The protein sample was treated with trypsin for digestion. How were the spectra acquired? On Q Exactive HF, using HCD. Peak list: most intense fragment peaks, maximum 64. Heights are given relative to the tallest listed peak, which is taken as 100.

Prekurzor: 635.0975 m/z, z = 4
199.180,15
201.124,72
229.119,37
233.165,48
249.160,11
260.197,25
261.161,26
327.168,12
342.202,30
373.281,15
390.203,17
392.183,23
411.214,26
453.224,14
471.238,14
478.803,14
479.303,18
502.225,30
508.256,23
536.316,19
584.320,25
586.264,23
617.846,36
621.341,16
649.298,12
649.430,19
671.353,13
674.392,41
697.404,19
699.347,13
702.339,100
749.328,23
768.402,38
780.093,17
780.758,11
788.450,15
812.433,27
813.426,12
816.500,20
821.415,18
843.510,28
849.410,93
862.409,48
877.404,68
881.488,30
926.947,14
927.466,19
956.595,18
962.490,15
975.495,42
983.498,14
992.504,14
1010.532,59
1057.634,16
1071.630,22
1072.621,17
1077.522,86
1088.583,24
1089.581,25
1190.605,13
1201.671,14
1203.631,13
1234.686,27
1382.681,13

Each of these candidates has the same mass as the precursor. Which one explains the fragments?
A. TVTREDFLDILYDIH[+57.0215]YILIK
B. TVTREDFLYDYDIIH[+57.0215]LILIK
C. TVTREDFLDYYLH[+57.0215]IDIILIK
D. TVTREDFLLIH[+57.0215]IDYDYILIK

A (TVTREDFLDILYDIH[+57.0215]YILIK). Matches among the b and y ions: 18 for A, 7 for B, 8 for C and 8 for D.

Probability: 90%
Ion assignments:
b6 702.339
b7 849.410
b9 1077.522
b2 201.124
y10^2 674.392
y9^2 617.846
internal LDI 342.202
internal TRED 502.225
y6 843.510
y9 1234.686
y2 260.197
internal IH[+57.0215]YI 584.320
internal YDIH[+57.0215] 586.264
internal LYD 392.183
y8 1071.630
y5 649.430
y8^2 536.316
a7 821.415
y7 956.595
y3 373.281
b8 962.490
y12^2 788.450
internal IH[+57.0215]Y 471.238
y7^2 478.803
b10 1190.605